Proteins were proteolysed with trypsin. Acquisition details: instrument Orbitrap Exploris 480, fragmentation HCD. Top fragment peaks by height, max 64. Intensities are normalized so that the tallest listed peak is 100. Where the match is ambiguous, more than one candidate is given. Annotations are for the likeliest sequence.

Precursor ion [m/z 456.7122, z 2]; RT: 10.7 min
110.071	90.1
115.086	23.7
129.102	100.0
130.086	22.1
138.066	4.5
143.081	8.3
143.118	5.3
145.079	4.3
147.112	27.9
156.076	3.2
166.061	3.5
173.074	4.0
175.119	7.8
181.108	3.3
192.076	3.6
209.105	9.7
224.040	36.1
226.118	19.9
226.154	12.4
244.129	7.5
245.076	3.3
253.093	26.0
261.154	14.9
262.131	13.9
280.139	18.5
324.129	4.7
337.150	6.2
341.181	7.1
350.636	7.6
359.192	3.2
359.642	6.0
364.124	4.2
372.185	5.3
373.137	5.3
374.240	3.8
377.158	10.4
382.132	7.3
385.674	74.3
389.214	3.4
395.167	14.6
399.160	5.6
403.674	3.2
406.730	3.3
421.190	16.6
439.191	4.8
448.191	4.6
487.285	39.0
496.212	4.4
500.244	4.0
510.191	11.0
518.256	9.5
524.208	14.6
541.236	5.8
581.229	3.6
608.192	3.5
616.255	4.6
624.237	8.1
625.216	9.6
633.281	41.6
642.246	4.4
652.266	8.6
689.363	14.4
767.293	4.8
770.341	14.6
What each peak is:
| m/z | ion |
|---|---|
| 147.112 | y1 +K |
| 261.154 | y2 +N |
| 389.214 | y3 +Q |
| 518.256 | y4 +E |
| 633.281 | y5 +D |
| 770.341 | y6 +H |
| 385.674 | y6 2+ |
| 421.190 | y7 2+ +A |
| 143.081 | b2 +AA |
| 280.139 | b3 +H |
| 395.167 | b4 +D |
| 524.208 | b5 +E |
| 652.266 | b6 +Q |
| 129.102 | y1-H2O |
| 130.086 | y1-NH3 |
| 244.129 | y2-NH3 |
| 372.185 | y3-NH3 |
| 500.244 | y4-H2O |
| 616.255 | y5-NH3 |
| 262.131 | b3-H2O |
| 377.158 | b4-H2O |
| 115.086 | a2 |
| 496.212 | a5 |
| 245.076 | internal-DE |
| 253.093 | internal-HD |
| 324.129 | internal-AHD |
| 364.124 | internal-HDE-H2O |
| 382.132 | internal-HDE |
| 510.191 | internal-HDEQ |
| 110.071 | immonium H |
Proposed sequence: AAHDEQNK
Confidence in the match: very high
Precursor mass error: +0.2 ppm; Matched intensity: 69%; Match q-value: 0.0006; Observed mass: 911.410 Da; Residues whose order the peaks leave open: none